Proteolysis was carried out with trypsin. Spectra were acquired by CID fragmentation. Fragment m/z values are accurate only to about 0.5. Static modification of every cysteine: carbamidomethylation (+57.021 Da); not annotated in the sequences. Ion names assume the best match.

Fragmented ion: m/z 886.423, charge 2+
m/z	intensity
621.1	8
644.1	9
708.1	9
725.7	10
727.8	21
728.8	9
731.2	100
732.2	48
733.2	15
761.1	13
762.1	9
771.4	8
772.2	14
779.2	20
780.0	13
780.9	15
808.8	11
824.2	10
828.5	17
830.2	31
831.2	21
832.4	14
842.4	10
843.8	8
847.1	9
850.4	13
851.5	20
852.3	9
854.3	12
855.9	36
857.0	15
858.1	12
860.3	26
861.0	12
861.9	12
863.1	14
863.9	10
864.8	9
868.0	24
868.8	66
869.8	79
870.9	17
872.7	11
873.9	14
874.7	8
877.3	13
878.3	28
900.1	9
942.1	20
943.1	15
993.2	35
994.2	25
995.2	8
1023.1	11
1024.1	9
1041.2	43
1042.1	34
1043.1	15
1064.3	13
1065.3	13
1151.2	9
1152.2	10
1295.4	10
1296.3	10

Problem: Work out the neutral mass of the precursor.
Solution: (m/z − 1.00728) × 2 = 1770.831 Da.

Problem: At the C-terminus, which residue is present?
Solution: K, that is, lysine.

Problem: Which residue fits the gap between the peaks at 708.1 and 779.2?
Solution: Spacing 71.1 -> alanine (A), residue mass 71.0.

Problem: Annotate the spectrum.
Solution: y7 731.2, y8 830.2, y9 993.2, y10 1064.3, y11 1151.2, y13 1295.4, b6 621.1, b7 708.1, b8 779.2, b9 942.1, b10 1041.2, b8-H2O 761.1, p-H2O 2+ 877.3, y7 isotope 732.2, b8 isotope 780.0, y8 isotope 831.2, b9 isotope 943.1, y9 isotope 994.2, b10 isotope 1042.1, y13 isotope 1296.3

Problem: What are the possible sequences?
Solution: DPYTGSSAYVPAEISSK
Estimated confidence: almost certain, 99%

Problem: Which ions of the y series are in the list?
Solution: y7, y8, y9, y10, y11 and y13.

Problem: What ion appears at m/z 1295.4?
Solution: m/z 1295.4 is identified as y13, representing the last 13 residues (GSSAYVPAEISSK), charge 1+.

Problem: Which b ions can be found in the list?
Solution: b6, b7, b8, b9 and b10.

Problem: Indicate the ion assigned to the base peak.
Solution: That's y7 at m/z 731.2, in other words the last 7 residues (PAEISSK), charge 1+.